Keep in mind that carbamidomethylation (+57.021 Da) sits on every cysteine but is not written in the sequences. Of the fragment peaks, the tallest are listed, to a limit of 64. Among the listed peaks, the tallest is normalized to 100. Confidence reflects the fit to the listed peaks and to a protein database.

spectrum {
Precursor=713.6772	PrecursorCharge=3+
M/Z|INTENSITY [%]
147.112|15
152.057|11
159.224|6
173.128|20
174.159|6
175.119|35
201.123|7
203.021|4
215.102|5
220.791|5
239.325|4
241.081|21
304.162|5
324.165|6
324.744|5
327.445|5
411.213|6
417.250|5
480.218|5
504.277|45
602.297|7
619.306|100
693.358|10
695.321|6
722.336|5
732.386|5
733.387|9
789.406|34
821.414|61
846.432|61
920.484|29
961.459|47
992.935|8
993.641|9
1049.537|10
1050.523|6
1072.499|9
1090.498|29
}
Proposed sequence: VDILHDQVEEN(+0.98)GGLDSLER (confidence 0.40)
Precursor neutral mass: 2138.010 Da
Assigned peaks:
- y1, 175.12
- y2, 304.16
- y3, 417.25
- y4, 504.28
- y5, 619.31
- y6, 732.39
- y7, 789.41
- y8, 846.43
- y9, 961.46
- y10, 1090.50
- b2, 215.10
- b6, 693.36
- b7, 821.41
- b7(2+), 411.21
- b8, 920.48
- b9, 1049.54
- y10-H2O, 1072.50
- b13-H2O(2+), 695.32
- SL-CO internal, 173.13
- SL internal, 201.12
- HDQV internal, 480.22

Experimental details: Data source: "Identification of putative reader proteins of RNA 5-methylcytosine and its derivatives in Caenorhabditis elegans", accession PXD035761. The sample originates from Caenorhabditis elegans. Conditions of this sample: material: whole worm lysate, RNA bait pulldown; time: gravid adult; medium: NGM plates with E. coli HB101. Protease: trypsin. MS used: Q Exactive. Fragment m/z values are singly charged equivalents where a charge could be assigned, and as recorded otherwise.